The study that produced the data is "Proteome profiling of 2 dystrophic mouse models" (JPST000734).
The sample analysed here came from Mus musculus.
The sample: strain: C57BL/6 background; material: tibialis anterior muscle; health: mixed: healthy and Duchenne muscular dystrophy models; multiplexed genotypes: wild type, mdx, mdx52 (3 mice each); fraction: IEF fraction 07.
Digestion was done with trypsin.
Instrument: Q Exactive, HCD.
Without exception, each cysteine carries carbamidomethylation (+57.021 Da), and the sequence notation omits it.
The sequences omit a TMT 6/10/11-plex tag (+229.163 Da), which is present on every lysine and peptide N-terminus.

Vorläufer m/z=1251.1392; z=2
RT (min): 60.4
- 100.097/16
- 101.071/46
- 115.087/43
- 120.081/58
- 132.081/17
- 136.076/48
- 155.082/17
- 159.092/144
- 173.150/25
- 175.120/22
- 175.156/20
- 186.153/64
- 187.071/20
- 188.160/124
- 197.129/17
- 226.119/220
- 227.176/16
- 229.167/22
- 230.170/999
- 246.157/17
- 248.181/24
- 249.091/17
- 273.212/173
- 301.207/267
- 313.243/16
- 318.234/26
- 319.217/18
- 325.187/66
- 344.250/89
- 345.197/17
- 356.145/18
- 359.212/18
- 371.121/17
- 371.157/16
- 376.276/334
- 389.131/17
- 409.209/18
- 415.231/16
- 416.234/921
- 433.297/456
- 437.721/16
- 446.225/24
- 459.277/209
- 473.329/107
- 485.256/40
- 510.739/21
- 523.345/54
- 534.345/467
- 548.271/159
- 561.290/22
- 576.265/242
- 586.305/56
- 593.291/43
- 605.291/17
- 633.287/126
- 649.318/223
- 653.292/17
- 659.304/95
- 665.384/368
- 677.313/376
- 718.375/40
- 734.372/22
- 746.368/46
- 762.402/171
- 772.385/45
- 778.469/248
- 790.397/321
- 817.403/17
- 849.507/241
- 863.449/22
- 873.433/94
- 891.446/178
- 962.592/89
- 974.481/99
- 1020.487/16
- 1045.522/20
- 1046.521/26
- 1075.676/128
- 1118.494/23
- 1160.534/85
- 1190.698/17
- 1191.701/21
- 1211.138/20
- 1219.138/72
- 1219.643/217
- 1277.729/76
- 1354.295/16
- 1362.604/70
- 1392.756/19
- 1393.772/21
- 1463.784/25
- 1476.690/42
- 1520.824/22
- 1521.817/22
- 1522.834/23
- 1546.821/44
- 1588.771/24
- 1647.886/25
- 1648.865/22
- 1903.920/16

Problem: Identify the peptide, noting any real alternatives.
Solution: ADCTITM[Oxidation]ADSDLLALMTGK
Confidence in the match: confident
Lower-ranked matches: nothing close

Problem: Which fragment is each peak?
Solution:
- 187.071: int AD
- 227.176: int LL
- 230.170: cleaved tag
- 249.091: int TM[Oxidation]
- 273.212: a1
- 301.207: b1
- 376.276: y1
- 389.131: int ADSD
- 416.234: b2
- 433.297: y2
- 534.345: y3
- 548.271: a3
- 576.265: b3
- 649.318: a4
- 659.304: b4-H2O
- 665.384: y4
- 677.313: b4
- 762.402: a5
- 772.385: b5-H2O
- 778.469: y5
- 790.397: b5
- 849.507: y6
- 863.449: a6
- 873.433: b6-H2O
- 891.446: b6
- 962.592: y7
- 974.481: b7-CH4SO
- 1045.522: b8-CH4SO
- 1075.676: y8
- 1190.698: y9
- 1191.701: y9+i
- 1219.138: p-CH4SO^2
- 1277.729: y10
- 1362.604: b11-CH4SO
- 1392.756: y11
- 1588.771: b13-CH4SO
- 1647.886: y14-CH4SO

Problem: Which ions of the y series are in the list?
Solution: y1, y2, y3, y4, y5, y6, y7, y8, y9, y10 and y11.